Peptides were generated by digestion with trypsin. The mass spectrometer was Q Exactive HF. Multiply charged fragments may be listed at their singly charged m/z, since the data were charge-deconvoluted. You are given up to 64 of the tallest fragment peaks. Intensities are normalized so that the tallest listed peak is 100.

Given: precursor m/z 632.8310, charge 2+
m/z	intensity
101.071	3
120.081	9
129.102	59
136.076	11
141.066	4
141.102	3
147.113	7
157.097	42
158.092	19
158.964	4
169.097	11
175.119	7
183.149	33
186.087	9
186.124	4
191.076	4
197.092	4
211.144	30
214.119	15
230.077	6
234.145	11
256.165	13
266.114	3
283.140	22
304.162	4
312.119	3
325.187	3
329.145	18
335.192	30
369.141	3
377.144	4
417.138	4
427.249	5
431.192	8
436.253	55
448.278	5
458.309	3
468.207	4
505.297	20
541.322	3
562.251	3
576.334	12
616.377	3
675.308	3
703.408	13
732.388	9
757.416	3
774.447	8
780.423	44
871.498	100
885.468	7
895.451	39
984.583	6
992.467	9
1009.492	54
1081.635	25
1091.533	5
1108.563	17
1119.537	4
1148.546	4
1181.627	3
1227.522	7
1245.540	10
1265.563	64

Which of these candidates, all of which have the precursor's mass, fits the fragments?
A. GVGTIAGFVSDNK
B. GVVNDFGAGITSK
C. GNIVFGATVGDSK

Answer: B, GVVNDFGAGITSK.

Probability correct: 0.99
Assignments: [(147.113, "y1"), (234.145, "y2"), (335.192, "y3"), (448.278, "y4"), (505.297, "y5"), (576.334, "y6"), (780.423, "y8"), (895.451, "y9"), (1009.492, "y10"), (1108.563, "y11"), (157.097, "b2"), (256.165, "b3"), (992.467, "y10-NH3"), (1091.533, "y11-NH3"), (468.207, "b5-NH3"), (129.102, "a2"), (186.087, "internal GAG"), (329.145, "internal VND"), (377.144, "internal NDF"), (120.081, "immonium F")]